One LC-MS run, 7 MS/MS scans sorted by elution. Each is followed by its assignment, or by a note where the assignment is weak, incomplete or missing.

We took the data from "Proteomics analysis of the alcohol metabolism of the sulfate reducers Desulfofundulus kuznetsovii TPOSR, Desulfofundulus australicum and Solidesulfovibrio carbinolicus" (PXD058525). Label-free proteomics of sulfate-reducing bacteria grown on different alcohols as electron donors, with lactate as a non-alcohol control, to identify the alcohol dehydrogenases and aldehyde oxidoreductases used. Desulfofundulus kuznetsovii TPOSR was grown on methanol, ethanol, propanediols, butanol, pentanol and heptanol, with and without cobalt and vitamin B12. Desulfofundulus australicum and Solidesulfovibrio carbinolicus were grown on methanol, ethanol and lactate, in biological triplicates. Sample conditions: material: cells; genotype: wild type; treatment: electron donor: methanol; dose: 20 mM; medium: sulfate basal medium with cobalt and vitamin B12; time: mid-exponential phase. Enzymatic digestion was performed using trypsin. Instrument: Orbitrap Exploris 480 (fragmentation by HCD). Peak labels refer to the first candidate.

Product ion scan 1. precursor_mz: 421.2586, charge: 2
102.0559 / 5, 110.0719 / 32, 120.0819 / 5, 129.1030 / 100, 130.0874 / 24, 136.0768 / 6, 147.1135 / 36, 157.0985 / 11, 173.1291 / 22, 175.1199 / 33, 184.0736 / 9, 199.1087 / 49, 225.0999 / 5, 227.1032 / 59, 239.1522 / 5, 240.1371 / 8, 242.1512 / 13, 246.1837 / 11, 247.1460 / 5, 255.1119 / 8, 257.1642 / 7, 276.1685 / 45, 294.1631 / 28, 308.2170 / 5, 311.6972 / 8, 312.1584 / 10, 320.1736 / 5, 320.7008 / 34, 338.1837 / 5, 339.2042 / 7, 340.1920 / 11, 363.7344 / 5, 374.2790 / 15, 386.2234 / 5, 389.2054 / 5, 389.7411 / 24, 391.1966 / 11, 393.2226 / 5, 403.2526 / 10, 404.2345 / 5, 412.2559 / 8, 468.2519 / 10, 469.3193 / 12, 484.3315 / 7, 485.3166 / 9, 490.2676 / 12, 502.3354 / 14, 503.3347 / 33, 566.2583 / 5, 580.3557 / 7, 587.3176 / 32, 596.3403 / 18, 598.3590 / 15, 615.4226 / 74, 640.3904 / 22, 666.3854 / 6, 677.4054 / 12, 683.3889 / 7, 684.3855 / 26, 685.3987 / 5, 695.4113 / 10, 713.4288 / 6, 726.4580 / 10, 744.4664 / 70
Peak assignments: none
Top hit: no peptide assigned

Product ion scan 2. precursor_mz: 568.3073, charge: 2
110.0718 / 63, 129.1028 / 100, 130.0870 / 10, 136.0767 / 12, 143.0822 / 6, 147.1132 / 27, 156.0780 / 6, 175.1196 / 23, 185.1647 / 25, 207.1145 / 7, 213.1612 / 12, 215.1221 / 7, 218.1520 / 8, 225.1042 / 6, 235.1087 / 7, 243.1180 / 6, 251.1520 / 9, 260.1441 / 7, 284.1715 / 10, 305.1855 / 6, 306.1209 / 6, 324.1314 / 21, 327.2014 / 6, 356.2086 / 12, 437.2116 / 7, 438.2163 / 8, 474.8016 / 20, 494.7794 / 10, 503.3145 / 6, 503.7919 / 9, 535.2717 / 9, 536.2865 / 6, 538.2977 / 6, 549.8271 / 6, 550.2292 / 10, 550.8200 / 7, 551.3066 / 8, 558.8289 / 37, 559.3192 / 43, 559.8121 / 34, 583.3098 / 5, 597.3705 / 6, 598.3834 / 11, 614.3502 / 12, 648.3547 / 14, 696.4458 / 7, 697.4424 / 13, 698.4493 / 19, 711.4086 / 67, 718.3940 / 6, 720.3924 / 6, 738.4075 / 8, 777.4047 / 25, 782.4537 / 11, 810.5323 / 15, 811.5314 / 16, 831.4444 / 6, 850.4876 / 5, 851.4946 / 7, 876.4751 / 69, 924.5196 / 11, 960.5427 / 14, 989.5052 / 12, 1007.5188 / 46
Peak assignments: none
Top hit: unknown

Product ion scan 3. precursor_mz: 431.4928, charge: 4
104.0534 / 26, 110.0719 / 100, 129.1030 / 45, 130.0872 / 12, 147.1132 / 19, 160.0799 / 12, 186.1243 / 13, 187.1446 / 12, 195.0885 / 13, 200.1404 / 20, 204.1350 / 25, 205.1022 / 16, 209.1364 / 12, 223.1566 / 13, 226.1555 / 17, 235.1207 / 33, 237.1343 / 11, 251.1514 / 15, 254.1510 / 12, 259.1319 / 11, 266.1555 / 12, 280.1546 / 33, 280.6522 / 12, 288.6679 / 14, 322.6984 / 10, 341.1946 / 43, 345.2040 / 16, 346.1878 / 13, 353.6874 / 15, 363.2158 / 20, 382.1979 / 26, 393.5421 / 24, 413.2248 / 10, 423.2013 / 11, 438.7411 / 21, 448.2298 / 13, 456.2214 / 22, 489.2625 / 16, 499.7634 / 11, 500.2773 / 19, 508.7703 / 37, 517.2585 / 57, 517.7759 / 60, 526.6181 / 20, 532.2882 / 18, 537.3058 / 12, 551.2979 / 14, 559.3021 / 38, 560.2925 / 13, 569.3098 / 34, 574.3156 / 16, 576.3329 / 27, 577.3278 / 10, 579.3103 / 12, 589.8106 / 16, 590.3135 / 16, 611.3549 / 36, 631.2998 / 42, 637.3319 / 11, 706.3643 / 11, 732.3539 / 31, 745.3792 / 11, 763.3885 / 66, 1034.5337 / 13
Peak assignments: none
Top hit: unknown

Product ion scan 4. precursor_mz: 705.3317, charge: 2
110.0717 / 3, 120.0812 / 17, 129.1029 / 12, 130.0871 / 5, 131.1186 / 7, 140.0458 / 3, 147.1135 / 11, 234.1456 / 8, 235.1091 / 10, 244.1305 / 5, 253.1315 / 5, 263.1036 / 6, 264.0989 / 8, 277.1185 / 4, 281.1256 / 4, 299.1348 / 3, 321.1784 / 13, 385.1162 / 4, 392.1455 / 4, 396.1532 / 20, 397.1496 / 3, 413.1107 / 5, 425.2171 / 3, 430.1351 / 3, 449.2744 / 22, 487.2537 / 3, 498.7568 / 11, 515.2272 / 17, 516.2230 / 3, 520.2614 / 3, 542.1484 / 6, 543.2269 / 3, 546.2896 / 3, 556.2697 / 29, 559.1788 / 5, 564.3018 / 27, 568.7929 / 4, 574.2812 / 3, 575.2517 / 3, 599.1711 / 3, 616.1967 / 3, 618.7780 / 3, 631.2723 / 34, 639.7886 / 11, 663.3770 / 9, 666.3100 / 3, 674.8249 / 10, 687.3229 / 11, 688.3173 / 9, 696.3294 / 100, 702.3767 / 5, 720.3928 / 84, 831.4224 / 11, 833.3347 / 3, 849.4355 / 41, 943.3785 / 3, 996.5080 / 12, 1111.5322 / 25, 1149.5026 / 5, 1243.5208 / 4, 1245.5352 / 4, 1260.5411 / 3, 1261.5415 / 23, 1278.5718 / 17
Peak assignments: none
Top hit: not identified

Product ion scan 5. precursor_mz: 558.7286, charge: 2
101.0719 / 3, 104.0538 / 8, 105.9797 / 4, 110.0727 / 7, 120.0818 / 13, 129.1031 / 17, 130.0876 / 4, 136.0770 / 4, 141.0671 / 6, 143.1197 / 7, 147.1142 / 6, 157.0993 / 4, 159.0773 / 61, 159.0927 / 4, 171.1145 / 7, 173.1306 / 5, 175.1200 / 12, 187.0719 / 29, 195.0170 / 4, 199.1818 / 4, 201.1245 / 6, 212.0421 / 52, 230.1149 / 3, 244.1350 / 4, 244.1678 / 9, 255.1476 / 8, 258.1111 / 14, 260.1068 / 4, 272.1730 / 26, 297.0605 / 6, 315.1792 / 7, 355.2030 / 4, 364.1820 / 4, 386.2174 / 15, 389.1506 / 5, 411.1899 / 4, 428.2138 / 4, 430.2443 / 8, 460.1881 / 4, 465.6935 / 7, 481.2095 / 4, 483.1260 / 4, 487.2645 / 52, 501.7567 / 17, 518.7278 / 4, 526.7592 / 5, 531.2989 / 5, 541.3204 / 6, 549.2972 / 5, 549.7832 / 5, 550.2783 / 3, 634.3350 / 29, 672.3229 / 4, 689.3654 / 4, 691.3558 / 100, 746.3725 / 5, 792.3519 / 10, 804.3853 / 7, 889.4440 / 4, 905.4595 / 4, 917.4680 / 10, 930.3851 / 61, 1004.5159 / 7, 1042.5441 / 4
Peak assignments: none
Top hit: no peptide assigned

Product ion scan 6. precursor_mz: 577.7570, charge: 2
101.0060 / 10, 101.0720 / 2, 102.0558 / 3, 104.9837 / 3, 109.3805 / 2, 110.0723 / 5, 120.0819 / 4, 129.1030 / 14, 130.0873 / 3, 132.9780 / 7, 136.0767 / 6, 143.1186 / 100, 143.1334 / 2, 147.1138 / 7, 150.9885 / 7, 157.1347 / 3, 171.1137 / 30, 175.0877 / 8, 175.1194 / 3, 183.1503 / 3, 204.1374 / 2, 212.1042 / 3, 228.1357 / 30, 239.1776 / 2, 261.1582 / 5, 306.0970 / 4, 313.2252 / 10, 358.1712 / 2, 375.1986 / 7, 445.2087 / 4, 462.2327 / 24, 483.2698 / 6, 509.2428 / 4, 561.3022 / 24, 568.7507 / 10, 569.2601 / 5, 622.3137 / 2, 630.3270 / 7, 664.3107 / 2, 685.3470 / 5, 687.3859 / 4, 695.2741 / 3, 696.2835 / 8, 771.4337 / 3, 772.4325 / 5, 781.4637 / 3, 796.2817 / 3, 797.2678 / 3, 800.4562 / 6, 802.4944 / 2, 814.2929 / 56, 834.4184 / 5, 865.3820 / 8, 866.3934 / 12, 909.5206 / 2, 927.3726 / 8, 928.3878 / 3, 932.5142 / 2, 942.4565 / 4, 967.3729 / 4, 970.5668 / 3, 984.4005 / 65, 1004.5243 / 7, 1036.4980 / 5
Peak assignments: none
Top hit: unknown

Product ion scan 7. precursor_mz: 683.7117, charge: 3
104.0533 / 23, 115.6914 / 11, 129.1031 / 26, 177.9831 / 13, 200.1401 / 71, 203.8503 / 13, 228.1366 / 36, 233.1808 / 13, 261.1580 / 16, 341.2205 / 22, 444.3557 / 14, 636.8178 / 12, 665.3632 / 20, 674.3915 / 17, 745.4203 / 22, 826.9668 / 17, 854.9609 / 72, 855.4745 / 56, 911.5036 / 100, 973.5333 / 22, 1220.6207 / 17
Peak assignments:
261.1580  y3
665.3632  y6
854.9609  y16++
911.5036  y17++
228.1366  b2
341.2205  b3
129.1031  y1-H2O
200.1401  a2
Top hit: NLLGLFRGELEAAFEKGGK - 60%